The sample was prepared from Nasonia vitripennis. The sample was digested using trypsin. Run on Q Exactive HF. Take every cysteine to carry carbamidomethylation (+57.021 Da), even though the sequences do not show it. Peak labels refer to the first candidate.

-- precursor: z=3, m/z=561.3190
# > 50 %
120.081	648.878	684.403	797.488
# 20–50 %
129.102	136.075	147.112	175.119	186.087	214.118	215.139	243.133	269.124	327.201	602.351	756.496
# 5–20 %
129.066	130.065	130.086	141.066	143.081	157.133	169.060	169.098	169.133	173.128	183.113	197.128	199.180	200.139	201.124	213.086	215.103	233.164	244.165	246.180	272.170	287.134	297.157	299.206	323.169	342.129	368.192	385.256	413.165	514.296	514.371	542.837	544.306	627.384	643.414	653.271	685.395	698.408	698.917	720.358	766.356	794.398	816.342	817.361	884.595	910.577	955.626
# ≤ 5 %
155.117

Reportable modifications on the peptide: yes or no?
Negative.

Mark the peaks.
175.119 [y1], 514.371 [y4], 643.414 [y5], 756.496 [y6], 884.595 [y7], 955.626 [y8], 542.837 [y9 2+], 648.878 [y11 2+], 698.408 [y12 2+], 186.087 [b2], 287.134 [b3], 169.060 [b2-NH3], 269.124 [b3-H2O], 368.192 [b4-H2O], 342.129 [int PDE], 413.165 [int PDEA]

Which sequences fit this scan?
ANTVPDEAKLELLLR
Assignment confidence: 0.99